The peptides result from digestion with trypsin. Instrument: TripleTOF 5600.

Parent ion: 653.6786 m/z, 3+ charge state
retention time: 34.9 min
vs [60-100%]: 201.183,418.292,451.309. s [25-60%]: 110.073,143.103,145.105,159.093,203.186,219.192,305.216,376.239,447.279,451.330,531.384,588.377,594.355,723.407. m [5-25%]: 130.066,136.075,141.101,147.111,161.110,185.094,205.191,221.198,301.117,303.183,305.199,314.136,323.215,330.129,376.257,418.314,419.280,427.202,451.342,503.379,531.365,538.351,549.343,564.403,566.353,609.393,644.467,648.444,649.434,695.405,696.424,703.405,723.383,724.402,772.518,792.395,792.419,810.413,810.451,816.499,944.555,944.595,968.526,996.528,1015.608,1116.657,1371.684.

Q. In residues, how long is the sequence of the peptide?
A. 11 residues long.

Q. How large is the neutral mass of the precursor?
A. Computed: 1958.014 Da. Method: (m/z − 1.00728) × 3.

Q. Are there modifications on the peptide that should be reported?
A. Yes. Mods: an iTRAQ 8-plex tag on the N-terminus and an iTRAQ 8-plex tag on K11.

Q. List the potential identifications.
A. (+304.21)-AAFESWFIDHK(+304.21) - 99%

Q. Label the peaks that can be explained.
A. immonium H (110.07); immonium W (159.09); whole tag (305.22); b1 (376.26); b2 (447.28); a3 (566.35); y2 (588.38); b3 (594.36); a4 (695.41); y3 (703.41); b4 (723.41); y10++ (792.42); b5 (810.45); y4 (816.50); a6 (968.53); b6 (996.53); b9 (1371.68)